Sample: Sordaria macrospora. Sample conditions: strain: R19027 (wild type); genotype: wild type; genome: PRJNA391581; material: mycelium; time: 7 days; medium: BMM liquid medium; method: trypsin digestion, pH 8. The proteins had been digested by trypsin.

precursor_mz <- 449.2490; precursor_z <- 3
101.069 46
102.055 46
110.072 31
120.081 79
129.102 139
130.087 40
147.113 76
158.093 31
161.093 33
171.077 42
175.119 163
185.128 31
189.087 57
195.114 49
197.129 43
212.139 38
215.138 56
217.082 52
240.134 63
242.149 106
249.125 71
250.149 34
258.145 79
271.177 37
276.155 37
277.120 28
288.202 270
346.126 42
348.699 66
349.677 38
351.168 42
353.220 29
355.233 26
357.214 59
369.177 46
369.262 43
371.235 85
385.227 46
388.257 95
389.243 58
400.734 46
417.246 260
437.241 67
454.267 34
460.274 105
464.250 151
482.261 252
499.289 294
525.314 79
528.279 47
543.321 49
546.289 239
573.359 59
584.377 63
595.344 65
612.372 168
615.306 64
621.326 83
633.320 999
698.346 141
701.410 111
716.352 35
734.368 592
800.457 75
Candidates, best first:
1) KELQITSEELR: 0.99
Modifications: none; Mass error: +0.2 ppm; Cleavages seen: 9 of 10; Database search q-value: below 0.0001; Protein: G domain-containing protein (SMACR_06945, A0A8S8ZGE2); Residues: 243-253; Species: Sordaria macrospora; Neutral mass: 1344.725 Da
Annotation:
101.069 46 ?
102.055 46 Imm-E
110.072 31 ?
120.081 79 ?
129.102 139 ?
130.087 40 ?
147.113 76 ?
158.093 31 y1-NH3
161.093 33 int(TS-CO)
171.077 42 int(TS-H2O)
175.119 163 y1
185.128 31 ?
189.087 57 int(TS)
195.114 49 ?
197.129 43 int(IT-H2O)
212.139 38 ?
215.138 56 int(IT)
217.082 52 int(SE)
240.134 63 b2-H2O
242.149 106 int(LQ)
249.125 71 ?
250.149 34 b4(2+)
258.145 79 b2
271.177 37 y2-NH3
276.155 37 ?
277.120 28 ?
288.202 270 y2
346.126 42 int(SEE)
348.699 66 b6-NH3(2+)
349.677 38 ?
351.168 42 ?
353.220 29 b3-H2O
355.233 26 int(LQI)
357.214 59 b6(2+)
369.177 46 ?
369.262 43 ?
371.235 85 b3
385.227 46 ?
388.257 95 ?
389.243 58 ?
400.734 46 b7(2+)
417.246 260 y3
437.241 67 ?
454.267 34 ?
460.274 105 ?
464.250 151 ?
482.261 252 b4-NH3
499.289 294 b4
525.314 79 ?
528.279 47 y4-H2O
543.321 49 ?
546.289 239 y4
573.359 59 ?
584.377 63 a5
595.344 65 b5-NH3
612.372 168 b5
615.306 64 y5-H2O
621.326 83 ?
633.320 999 y5
698.346 141 ?
701.410 111 ?
716.352 35 y6-H2O
734.368 592 y6
800.457 75 b7
Probable co-eluting peptide: RVISSTGAIALEK/3 at m/z 448.93, with 147.113 y1, 276.155 y2, 369.262 b3, 389.243 y3, 460.274 y4, 573.359 y5